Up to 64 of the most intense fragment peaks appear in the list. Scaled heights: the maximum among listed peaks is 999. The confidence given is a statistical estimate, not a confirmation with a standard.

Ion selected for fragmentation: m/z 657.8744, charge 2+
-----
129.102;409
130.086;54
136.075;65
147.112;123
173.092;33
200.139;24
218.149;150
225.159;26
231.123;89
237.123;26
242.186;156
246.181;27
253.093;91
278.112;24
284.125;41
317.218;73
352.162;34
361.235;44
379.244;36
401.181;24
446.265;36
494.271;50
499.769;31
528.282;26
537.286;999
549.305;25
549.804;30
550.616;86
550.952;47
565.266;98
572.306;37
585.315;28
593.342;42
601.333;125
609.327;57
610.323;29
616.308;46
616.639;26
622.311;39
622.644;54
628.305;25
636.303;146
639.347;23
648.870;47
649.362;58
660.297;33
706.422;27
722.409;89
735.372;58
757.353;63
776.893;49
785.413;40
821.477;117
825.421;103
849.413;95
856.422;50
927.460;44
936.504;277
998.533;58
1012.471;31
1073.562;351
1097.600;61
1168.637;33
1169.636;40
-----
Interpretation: LKHDVLYEVAK
Confidence: firm
Modified residues: none
Elemental formula: C61H99N15O17
Calculated monoisotopic mass: 1313.7343 Da
Bonds covered: 10 of 10
Precursor neutral mass: 1313.734 Da
Order not shown by the fragments: none
Labelled peaks: y1-H2O (129.102), y1-NH3 (130.086), immonium Y (136.075), y1 (147.112), y2-H2O (200.139), y2 (218.149), b2-NH3 (225.159), b2 (242.186), int HD (253.093), y3 (317.218), int HDV (352.162), b3-H2O (361.235), b3 (379.244), y4 (446.265), b4 (494.271), b8^2+ (499.769), y9-H2O^2+ (528.282), y9^2+ (537.286), b9^2+ (549.305), b9^2+ M+1 (549.804), b5 (593.342), y10^2+ (601.333), y5 (609.327), precursor-H2O^2+ (648.870), precursor-NH3^2+ (649.362), b6 (706.422), y6 (722.409), y7 (821.477), y8 (936.504), b8 (998.533), y9 (1073.562), b9 (1097.600), b10 (1168.637), b10 M+1 (1169.636)

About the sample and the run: Proteolysis was carried out with trypsin. The mass spectrometer was Orbitrap Fusion.